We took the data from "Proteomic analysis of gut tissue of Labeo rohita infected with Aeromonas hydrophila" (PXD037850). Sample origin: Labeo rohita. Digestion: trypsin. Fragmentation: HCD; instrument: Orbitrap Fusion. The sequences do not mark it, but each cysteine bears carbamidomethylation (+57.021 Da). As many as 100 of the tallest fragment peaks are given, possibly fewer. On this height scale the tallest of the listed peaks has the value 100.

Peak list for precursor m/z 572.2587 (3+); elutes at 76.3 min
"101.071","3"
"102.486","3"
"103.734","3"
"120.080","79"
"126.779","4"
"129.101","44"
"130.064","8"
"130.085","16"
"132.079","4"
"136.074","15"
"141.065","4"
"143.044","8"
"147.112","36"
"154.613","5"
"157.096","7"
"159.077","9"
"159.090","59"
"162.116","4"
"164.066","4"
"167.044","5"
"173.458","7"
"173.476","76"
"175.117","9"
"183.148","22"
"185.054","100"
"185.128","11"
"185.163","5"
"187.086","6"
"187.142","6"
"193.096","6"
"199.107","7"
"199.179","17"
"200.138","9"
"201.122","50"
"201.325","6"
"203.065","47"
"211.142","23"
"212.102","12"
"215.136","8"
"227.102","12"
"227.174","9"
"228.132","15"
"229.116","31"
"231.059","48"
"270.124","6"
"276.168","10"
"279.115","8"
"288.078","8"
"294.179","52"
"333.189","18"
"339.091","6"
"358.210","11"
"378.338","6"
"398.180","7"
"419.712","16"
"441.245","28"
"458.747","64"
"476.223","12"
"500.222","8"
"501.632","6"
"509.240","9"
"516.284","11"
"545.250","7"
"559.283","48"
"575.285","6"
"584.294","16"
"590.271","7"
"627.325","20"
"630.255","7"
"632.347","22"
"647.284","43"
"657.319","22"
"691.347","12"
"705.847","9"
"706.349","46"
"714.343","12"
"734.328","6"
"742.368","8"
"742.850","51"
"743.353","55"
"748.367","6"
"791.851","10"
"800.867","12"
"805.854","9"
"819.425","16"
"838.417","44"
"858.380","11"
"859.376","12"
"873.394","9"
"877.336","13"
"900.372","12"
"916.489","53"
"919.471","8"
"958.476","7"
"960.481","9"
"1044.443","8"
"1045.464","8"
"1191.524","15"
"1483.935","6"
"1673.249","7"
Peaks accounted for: 147.11 [y1 +K], 294.18 [y2 +F], 441.25 [y3 +F], 627.33 [y4 +W], 838.42 [y6 +PN], 419.71 [y6^2+], 657.32 [y10^2+], 714.34 [y11^2+ +N], 742.85 [y12^2+ +G], 231.06 [b2 +DD], 288.08 [b3 +G], 877.34 [b8], 129.10 [y1-H2O], 130.09 [y1-NH3], 276.17 [y2-H2O], 791.85 [y13-NH3^2+], 203.07 [a2], 398.18 [int. PNW], 476.22 [int. FRGD], 120.08 [immonium F], 159.09 [immonium W], 743.35 [y12^2+ isotope]
Peptide call: DDGNFRGDPNWFFK
Confidence in the match: very strong
Competing matches: none
Modified residues: none; Molecular formula: C79H103N21O23; Theoretical neutral mass: 1713.7536 Da; Error: +0.4 ppm; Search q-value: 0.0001; Observed mass: 1713.754 Da; Order not fixed by the main ion series: F5-D8, P9-N10